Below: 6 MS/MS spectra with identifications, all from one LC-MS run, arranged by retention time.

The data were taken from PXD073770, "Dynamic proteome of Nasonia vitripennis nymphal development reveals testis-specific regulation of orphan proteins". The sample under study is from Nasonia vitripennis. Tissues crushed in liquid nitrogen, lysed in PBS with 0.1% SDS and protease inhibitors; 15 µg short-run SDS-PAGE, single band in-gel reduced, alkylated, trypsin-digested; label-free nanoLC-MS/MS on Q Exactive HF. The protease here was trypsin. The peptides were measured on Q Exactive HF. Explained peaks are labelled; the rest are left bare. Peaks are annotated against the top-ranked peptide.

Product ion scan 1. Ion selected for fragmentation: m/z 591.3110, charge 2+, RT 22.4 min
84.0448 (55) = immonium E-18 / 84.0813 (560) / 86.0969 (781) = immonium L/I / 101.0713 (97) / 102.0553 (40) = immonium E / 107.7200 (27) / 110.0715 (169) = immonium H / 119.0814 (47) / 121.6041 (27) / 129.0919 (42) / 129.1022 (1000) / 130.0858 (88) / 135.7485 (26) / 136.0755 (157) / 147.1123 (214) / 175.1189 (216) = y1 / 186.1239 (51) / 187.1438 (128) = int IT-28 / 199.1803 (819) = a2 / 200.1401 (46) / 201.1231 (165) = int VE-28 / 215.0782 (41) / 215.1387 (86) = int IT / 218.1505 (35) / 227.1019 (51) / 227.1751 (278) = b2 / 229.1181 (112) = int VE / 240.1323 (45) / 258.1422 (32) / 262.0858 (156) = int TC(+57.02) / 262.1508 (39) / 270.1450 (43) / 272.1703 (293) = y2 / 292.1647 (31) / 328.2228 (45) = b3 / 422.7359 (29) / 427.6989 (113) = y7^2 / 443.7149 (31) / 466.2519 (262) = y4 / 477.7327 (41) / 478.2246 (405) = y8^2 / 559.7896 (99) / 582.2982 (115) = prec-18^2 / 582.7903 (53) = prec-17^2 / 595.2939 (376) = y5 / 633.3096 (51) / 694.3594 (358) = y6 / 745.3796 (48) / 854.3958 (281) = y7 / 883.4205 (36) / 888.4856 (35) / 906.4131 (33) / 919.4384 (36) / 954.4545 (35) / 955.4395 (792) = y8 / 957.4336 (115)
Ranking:
1) LITC(+57.02)VEGHPR (prob. 0.99)
Calculated mass: 1180.6023 Da
Order taken from the database: G7-H8

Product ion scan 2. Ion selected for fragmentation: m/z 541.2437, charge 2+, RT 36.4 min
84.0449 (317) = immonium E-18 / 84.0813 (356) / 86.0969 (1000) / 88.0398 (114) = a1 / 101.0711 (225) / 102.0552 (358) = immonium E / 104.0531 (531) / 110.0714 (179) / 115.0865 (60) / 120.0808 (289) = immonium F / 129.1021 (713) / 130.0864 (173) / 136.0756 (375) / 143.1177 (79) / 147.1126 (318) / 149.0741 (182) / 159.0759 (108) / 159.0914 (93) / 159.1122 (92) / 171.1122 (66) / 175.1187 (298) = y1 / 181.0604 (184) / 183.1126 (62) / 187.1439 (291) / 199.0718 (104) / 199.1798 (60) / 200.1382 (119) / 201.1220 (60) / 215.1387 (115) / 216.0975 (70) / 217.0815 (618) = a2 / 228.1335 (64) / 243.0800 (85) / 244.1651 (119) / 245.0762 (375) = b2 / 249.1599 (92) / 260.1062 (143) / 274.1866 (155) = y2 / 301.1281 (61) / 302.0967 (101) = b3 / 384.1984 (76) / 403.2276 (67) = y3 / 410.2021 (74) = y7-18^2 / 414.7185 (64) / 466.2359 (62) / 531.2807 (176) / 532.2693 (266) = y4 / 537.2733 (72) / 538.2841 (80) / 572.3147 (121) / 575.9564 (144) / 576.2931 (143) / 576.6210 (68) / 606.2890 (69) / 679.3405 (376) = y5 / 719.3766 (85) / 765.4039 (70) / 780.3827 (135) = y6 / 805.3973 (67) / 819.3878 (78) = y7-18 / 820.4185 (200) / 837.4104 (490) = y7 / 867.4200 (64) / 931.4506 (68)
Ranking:
1) DEGTFEEVR (prob. 0.99)
Calculated mass: 1080.4724 Da
Order taken from the database: D1-E2

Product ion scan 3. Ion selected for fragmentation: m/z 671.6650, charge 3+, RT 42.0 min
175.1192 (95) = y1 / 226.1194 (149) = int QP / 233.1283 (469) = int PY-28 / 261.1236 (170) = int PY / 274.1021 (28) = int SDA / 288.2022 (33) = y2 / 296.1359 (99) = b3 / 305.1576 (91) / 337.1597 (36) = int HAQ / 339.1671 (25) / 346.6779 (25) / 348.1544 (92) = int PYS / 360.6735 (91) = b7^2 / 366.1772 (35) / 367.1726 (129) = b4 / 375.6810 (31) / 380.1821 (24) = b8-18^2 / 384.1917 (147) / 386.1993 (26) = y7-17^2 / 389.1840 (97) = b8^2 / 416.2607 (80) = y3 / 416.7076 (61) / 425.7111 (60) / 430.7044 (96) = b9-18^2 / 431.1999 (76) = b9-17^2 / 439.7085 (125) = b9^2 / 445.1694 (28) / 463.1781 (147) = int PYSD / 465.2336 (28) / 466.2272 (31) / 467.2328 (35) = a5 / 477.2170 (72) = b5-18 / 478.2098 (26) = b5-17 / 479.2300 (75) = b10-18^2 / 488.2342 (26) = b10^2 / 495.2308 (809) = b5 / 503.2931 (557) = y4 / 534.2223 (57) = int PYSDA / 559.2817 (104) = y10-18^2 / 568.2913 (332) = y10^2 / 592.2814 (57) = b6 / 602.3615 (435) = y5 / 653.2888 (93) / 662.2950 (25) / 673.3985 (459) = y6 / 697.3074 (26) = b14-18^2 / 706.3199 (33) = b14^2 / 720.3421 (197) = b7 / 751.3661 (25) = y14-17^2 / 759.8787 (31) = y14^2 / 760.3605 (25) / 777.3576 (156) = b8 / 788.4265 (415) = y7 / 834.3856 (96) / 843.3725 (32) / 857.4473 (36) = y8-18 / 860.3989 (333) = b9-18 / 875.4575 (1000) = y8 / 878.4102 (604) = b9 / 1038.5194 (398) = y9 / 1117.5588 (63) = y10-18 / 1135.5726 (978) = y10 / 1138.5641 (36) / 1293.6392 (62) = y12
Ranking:
1) TGHAQPQGTPYSDAVSQLR (prob. 0.99)
Calculated mass: 2011.9712 Da
Order taken from the database: T1-H3

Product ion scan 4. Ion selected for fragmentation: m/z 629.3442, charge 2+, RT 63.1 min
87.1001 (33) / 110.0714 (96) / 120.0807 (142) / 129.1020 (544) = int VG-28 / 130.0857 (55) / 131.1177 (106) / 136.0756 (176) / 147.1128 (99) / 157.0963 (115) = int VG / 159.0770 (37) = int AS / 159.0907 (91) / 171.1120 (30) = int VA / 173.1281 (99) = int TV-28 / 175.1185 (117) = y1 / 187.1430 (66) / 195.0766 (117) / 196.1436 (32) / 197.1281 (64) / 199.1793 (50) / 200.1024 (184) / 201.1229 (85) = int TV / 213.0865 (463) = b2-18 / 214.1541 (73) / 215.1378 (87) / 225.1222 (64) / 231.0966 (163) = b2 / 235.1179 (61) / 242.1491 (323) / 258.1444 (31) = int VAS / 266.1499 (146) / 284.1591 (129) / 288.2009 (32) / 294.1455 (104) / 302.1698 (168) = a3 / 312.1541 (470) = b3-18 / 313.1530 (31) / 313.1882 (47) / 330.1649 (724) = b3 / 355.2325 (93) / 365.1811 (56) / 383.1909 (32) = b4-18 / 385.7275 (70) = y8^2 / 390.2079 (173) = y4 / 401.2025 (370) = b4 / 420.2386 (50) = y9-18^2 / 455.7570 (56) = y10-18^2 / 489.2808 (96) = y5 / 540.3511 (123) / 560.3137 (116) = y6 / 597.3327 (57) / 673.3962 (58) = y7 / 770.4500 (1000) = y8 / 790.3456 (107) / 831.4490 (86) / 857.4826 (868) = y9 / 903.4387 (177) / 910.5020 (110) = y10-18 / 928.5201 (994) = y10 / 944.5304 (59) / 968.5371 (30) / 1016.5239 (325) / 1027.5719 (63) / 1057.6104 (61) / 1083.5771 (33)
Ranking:
1) (+42.01)-STVASPLAVGGTR (prob. 0.99)
Calculated mass: 1256.6725 Da
Order taken from the database: S1-T2, G10-T12

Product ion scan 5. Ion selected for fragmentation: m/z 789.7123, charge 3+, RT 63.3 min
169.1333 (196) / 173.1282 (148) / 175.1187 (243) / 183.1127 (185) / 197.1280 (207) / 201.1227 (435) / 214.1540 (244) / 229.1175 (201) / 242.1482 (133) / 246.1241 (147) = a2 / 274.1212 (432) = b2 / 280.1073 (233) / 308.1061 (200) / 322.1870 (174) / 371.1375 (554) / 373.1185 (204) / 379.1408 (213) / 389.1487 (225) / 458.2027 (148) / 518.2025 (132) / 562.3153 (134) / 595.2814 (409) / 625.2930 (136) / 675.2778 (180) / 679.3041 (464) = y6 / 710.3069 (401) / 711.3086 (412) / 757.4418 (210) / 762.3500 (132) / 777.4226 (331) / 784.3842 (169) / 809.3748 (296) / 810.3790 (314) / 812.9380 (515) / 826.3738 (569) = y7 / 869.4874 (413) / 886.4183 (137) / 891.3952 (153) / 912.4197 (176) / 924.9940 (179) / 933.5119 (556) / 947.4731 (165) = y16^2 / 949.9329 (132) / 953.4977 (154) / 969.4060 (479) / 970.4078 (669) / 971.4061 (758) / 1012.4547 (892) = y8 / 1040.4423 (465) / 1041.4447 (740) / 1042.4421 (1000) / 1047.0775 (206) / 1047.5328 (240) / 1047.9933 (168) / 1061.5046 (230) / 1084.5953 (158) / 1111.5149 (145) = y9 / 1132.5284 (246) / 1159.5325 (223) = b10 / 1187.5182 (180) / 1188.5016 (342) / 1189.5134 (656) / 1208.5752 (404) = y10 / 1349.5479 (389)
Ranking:
1) LC(+57.02)AESIKNNEPVWFGC(+57.02)EVSK (prob. 0.90)
Calculated mass: 2366.1035 Da
Order taken from the database: L1-C2, A3-E4, S5-E10, G15-K20

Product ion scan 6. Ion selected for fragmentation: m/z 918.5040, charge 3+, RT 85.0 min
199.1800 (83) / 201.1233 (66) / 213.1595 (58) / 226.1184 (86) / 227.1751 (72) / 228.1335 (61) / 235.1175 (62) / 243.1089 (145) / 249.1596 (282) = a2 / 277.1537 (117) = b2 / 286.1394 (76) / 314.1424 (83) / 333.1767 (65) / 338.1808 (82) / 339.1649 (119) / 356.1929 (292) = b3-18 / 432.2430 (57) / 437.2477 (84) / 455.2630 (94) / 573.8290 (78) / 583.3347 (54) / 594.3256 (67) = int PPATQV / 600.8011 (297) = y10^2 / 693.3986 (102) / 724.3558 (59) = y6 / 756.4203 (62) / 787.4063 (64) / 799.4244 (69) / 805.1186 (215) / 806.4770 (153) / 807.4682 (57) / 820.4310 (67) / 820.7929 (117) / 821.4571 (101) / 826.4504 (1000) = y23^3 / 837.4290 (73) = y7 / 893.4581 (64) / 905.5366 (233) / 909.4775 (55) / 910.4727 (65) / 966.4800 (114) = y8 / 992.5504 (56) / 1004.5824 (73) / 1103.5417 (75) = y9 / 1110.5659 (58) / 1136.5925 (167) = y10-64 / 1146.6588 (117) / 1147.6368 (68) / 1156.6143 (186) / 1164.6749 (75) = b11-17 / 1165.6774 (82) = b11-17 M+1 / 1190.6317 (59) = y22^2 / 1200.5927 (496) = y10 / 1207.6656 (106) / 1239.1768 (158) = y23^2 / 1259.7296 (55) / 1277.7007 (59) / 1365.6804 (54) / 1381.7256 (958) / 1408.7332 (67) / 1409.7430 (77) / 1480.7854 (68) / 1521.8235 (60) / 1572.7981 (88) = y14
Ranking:
1) YLPPATQVVLVSATLPHEILEM(+15.99)TSK (prob. 0.90)
Calculated mass: 2752.4721 Da
Order taken from the database: Y1-L2, P4-V11, S12-L15, L20-K25